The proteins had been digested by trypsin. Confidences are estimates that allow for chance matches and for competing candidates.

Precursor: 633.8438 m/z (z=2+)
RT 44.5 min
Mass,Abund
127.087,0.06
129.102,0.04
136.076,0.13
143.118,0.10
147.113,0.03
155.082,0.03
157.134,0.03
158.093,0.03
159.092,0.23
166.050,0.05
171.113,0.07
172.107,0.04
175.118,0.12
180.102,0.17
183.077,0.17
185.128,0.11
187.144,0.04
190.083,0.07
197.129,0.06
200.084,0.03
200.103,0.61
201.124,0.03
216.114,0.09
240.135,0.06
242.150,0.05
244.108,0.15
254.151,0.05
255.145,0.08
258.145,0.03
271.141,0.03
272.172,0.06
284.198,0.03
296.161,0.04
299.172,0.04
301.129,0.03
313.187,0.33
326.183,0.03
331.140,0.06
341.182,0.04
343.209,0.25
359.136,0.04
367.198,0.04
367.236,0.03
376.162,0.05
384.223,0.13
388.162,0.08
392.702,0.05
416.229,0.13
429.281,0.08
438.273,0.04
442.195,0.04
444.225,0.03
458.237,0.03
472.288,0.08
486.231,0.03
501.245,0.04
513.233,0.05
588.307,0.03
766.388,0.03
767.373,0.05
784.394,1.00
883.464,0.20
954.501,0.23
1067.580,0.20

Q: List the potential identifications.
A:
1. AQLAVPTQDAPR: almost certain

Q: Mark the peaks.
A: 175.118 is y1; 272.172 is y2; 343.209 is y3; 458.237 is y4; 784.394 is y7; 392.702 is y7++; 883.464 is y8; 954.501 is y9; 1067.580 is y10; 200.103 is b2; 313.187 is b3; 384.223 is b4; 158.093 is y1-NH3; 255.145 is y2-NH3; 326.183 is y3-NH3; 766.388 is y7-H2O; 767.373 is y7-NH3; 183.077 is b2-NH3; 296.161 is b3-NH3; 367.198 is b4-NH3; 172.107 is a2; 143.118 is AV-CO internal; 157.134 is LA-CO internal; 171.113 is AV internal; 185.128 is LA internal; 197.129 is VP internal; 242.150 is QL internal; 284.198 is LAV internal; 442.195 is PTQD internal; 513.233 is PTQDA internal